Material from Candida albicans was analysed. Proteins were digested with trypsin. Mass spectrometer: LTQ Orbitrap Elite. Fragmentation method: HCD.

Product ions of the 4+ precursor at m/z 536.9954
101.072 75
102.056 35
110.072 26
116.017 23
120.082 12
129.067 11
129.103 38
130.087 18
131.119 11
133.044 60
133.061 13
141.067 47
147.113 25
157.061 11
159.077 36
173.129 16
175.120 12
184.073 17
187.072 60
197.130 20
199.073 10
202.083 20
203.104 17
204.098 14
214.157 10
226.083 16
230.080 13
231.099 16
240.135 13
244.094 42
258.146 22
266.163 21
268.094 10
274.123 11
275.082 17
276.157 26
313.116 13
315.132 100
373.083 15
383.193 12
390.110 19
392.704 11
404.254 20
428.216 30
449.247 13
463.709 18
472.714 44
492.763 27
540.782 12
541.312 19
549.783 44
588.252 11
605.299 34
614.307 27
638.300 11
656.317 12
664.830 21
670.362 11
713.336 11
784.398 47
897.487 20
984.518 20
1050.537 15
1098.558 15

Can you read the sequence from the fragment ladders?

The precursor at m/z 536.9954, charge 4+, has a neutral mass of 2143.952 Da.

y ladder, starting at 19.018 for water plus a proton, read from the C-terminus:
y1 147.113: +128.095 = K
y2 276.157: +129.044 = E
y3 404.254: +128.097 = K
y4 541.312: +137.058 = H
y5 670.362: +129.050 = E
y6 784.398: +114.036 = N
y7 897.487: +113.089 = L/I
y8 984.518: +87.031 = S
y9 1098.558: +114.040 = N
Delta mass, final y ion to intact peptide (MH+): 1046.40 = a gap, not read here

Take a proton (1.007) as the start and read the b series from the N-terminus:
b ion 187.072: +186.065 = possibly W, or A + D, or E + G
b ion 315.132: +128.060 = Q
b ion 428.216: +113.084 = L/I
b ion 588.252: +160.036 = C(+57.02)

Between the cleavages of b 588.252 and y 1098.558, by the precursor mass: 459.16 = a gap, not read here

Result: <186.065>QLC[Carbamidomethyl]<459.16>NSLNEHKEK, incomplete where a mass is shown. I and L are not distinguished.

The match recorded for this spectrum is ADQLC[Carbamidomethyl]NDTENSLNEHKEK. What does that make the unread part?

The gap of 186.065 is AD, calculated 186.064.
The gap of 459.16 is NDTE, calculated 459.160.
Peptide mass: 2143.944 Da (calculated).

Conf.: confident
Assignments: b3 at 315.132, Q immonium at 101.072, C(cam) immonium at 133.044, b2 at 187.072, y6 at 784.398, y9(2+) at 549.783, DQ internal at 244.094, y1-H2O at 129.103, a2 at 159.077, E immonium at 102.056, y10-H2O(2+) at 605.299, b4 at 428.216, y10(2+) at 614.307, y8(2+) at 492.763, H immonium at 110.072, y2 at 276.157, y1 at 147.113, y2-H2O at 258.146, y11(2+) at 664.830, HK internal at 266.163, y7 at 897.487, y3 at 404.254, y8 at 984.518, NS internal at 202.083, C[Carbamidomethyl]ND internal at 390.110, y4 at 541.312, y1-NH3 at 130.087, NS-H2O internal at 184.073, TE-CO internal at 203.104, C[Carbamidomethyl]N internal at 275.082, TE internal at 231.099, y9 at 1098.558, ND internal at 230.080, y7(2+) at 449.247, y11-NH3(2+) at 656.317, y9-H2O(2+) at 540.782, y5 at 670.362, y12-H2O(2+) at 713.336, y6(2+) at 392.704, LC[Carbamidomethyl] internal at 274.123, b5 at 588.252